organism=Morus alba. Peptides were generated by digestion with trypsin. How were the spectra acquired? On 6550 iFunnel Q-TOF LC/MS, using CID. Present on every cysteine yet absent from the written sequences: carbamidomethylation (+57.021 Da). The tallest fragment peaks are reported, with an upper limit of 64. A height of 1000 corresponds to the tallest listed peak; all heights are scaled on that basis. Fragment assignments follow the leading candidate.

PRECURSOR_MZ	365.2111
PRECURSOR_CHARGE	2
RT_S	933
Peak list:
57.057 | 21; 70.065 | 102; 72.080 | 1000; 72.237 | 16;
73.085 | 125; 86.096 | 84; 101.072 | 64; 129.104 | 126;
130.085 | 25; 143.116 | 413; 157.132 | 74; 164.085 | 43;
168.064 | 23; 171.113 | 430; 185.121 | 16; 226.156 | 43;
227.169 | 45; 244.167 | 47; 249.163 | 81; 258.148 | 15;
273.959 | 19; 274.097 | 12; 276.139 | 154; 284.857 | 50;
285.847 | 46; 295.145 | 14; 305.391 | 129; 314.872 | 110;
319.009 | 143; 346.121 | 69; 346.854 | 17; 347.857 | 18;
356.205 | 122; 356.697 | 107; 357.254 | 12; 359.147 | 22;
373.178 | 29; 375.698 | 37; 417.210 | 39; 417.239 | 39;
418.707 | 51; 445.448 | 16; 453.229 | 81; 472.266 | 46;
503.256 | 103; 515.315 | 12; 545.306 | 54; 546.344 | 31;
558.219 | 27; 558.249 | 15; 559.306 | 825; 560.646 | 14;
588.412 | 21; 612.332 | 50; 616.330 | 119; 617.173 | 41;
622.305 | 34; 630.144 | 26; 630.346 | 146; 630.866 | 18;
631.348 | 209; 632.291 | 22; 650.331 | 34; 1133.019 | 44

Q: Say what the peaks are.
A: 244.167 (y2), 357.254 (y3), 559.306 (y5), 630.346 (y6), 171.113 (b2), 258.148 (b3), 373.178 (b4), 129.104 (y1-H2O), 130.085 (y1-NH3), 226.156 (y2-H2O), 612.332 (y6-H2O), 143.116 (a2), 356.205 (precursor-H2O^2), 356.697 (precursor-NH3^2), 70.065 (imm(P)), 72.080 (imm(V)), 86.096 (imm(L/I)), 73.085 (imm(V) isotope)

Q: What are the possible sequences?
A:
- VASDLPK | highly likely, 95%

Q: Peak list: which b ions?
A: b2, b3 and b4.

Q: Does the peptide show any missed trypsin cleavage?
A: Missed cleavages: none.